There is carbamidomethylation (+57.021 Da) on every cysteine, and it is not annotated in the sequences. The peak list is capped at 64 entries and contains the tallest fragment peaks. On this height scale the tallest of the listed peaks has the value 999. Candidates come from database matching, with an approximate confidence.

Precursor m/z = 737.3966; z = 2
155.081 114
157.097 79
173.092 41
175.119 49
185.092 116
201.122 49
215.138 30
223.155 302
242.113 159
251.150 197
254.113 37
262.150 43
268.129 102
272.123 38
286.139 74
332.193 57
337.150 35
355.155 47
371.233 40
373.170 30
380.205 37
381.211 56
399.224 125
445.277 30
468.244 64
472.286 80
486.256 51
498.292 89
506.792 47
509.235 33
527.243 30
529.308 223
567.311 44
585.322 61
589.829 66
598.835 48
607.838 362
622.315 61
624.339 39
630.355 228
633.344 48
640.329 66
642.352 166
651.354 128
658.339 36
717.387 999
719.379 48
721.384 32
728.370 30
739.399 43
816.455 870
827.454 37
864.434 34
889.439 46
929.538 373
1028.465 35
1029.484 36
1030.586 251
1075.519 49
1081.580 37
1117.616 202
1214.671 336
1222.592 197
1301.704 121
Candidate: ATSPSTLVSTGPISR
Match confidence: 99%
Modifications: none
Molecular formula: C62H108N18O23
Mass error: -3.3 ppm
Bond coverage: 12 of 14
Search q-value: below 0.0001
Measured neutral mass: 1472.779 Da
Marked peaks:
* 155.081 = b2-H2O
* 157.097 = int(SP-CO)
* 173.092 = b2
* 175.119 = y1
* 185.092 = int(SP)
* 201.122 = int(IS)
* 215.138 = int(TL)
* 242.113 = b3-H2O
* 254.113 = int(SPS-H2O)
* 262.150 = y2
* 268.129 = int(TSP-H2O)
* 272.123 = int(SPS)
* 286.139 = int(TSP)
* 373.170 = int(TSPS)
* 399.224 = int(PSTL)
* 472.286 = y4
* 498.292 = int(PSTLV)
* 506.792 = y10-H2O^2
* 527.243 = b6-H2O
* 529.308 = y5
* 585.322 = int(PSTLVS)
* 598.835 = y12-H2O^2
* 607.838 = y12^2
* 630.355 = y6
* 640.329 = b7-H2O
* 642.352 = y13-H2O^2
* 651.354 = y13^2
* 658.339 = b7
* 717.387 = y7
* 739.399 = b8-H2O
* 816.455 = y8
* 929.538 = y9
* 1030.586 = y10
* 1117.616 = y11
* 1214.671 = y12
* 1301.704 = y13
Looks chimeric with: HIFGESDELIGQK [z=2] - b2 251.150, y3 332.193, y4 445.277, b9 1028.465, y10 1075.519, y11 1222.592

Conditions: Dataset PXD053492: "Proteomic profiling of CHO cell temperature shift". The sample was obtained from Cricetulus griseus. Sample conditions: strain: CHO-K1 (monoclonal antibody producing); material: cells; medium: SFM-II; treatment: 37 °C (no shift). Protease used: trypsin. Mass spectrometer Orbitrap Eclipse, fragmentation HCD.